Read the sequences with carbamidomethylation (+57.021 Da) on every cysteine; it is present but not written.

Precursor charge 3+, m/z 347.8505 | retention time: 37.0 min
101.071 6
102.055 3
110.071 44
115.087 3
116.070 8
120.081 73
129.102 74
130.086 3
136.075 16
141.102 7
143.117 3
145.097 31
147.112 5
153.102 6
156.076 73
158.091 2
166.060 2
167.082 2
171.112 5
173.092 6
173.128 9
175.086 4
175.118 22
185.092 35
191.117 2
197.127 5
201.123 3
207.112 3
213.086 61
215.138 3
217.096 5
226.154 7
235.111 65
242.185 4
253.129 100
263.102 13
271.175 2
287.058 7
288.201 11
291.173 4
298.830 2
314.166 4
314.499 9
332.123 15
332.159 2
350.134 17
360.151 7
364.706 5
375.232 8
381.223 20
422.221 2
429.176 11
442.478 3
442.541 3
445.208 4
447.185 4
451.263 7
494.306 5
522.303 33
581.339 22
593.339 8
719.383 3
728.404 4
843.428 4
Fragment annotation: y1 at 156.076 | y2 at 253.129 | y3 at 381.223 | y3(2+) at 191.117 | y4 at 494.306 | y5 at 581.339 | y5(2+) at 291.173 | y6 at 728.404 | y6(2+) at 364.706 | y7 at 843.428 | y7(2+) at 422.221 | y8(3+) at 314.166 | a2 at 171.112 | int. DFS-H2O at 332.123 | int. DFS at 350.134 | int. PDF at 360.151 | int. PDFS at 447.185 | immonium H at 110.071 | immonium F at 120.081
Leading candidate: TPDFSIKPH, very high
PTMs: none
Molecular formula: C48H72N12O14
Calculated monoisotopic mass: 1040.5291 Da
Precursor error: +0.6 ppm
Matched intensity: 44%
Backbone bonds with an ion: 8 of 8
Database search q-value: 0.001
From protein: ATP-grasp domain-containing protein (HMPREF9195_00278, A0AA87NN07)
Residues: 302-310
Specificity: one end was not made by the enzyme

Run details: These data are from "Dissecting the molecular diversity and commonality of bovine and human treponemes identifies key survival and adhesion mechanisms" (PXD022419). Sample details: material: cell pellet. The proteins had been digested by trypsin. The measurements were made on Q Exactive.